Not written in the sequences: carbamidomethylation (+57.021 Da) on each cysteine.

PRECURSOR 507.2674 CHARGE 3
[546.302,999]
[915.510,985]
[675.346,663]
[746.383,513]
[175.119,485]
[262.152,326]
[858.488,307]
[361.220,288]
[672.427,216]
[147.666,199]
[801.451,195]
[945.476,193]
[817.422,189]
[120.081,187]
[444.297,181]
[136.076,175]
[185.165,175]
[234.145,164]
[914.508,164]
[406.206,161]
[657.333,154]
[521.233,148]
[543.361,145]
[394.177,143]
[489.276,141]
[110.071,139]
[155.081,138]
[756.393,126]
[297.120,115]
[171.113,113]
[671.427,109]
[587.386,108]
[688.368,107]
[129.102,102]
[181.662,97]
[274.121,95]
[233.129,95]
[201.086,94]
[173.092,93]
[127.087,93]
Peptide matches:
1. IGTW(kyn)IGAAAEGQVSR [85%]
2. something unlisted [15%]
Chemical formula: C65H106N20O22
Share of listed intensity explained: 47%
Cleavages seen: 10 of 14
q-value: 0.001
Protein: Alkyl hydroperoxide reductase Rv2159c (Rv2159c, O06218)
Protein's organism: Mycobacterium tuberculosis
Order not shown by the fragments: I1-G2, T3-I5, G6-A7
Labelled peaks: 546.302 = y5 | 675.346 = y6 | 746.383 = y7 | 175.119 = y1 | 262.152 = y2 | 361.220 = y3 | 945.476 = y10 | 817.422 = y8 | 657.333 = y6-H2O | 489.276 = y4 | 171.113 = b2 | 201.086 = int. AE | 173.092 = int. AE-CO

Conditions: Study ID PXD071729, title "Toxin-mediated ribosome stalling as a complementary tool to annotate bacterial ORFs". The biological material was derived from Mycobacterium tuberculosis H37Rv. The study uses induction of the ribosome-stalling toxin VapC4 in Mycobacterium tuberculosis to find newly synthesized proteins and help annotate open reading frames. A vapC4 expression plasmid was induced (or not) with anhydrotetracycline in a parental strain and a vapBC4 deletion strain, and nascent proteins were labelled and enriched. Proteins were digested with trypsin. Instrument = Orbitrap Eclipse.